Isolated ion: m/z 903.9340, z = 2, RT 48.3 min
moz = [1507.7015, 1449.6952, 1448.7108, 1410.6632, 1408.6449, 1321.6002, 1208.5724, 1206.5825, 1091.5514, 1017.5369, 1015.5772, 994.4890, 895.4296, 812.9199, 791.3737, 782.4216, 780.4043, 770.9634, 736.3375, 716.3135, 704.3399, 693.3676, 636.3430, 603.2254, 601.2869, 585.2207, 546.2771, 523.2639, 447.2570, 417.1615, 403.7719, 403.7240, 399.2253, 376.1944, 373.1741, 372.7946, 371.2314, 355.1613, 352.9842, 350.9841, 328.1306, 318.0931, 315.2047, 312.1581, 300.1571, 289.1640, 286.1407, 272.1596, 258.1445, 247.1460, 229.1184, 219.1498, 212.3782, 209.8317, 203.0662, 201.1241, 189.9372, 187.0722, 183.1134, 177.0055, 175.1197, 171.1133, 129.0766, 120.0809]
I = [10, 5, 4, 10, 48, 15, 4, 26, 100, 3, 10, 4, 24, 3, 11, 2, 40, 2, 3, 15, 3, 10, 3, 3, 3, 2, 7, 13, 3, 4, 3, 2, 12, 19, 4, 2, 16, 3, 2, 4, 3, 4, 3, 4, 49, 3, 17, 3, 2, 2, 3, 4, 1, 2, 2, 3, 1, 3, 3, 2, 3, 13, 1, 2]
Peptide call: IGEVSDDPVDSGLFSNR (near certain)
Calculated mass: 1805.8432 Da; Precursor error: +5.7 ppm; Matched intensity: 82%; Protein match: Protein cordon-bleu (COBL, O75128)
Interpreted peaks: 120.0809 [Imm-F], 171.1133 [b2], 175.1197 [y1], 187.0722 [internal GE], 201.1241 [internal EV-CO], 203.0662 [internal SD], 229.1184 [internal EV], 258.1445 [internal SGL], 272.1596 [a3], 286.1407 [internal GEV], 289.1640 [y2], 300.1571 [b3], 312.1581 [internal DPV], 318.0931 [internal SDD], 371.2314 [a4], 373.1741 [internal GEVS], 376.1944 [y3], 399.2253 [b4], 417.1615 [internal VSDD], 523.2639 [y4], 546.2771 [y10++], 601.2869 [b6], 636.3430 [y5], 693.3676 [y6], 716.3135 [b7], 780.4043 [y7], 895.4296 [y8], 994.4890 [y9], 1091.5514 [y10], 1206.5825 [y11], 1321.6002 [y12], 1408.6449 [y13], 1507.7015 [y14]

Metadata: The sample derives from Homo sapiens. Peptides were fragmented with HCD.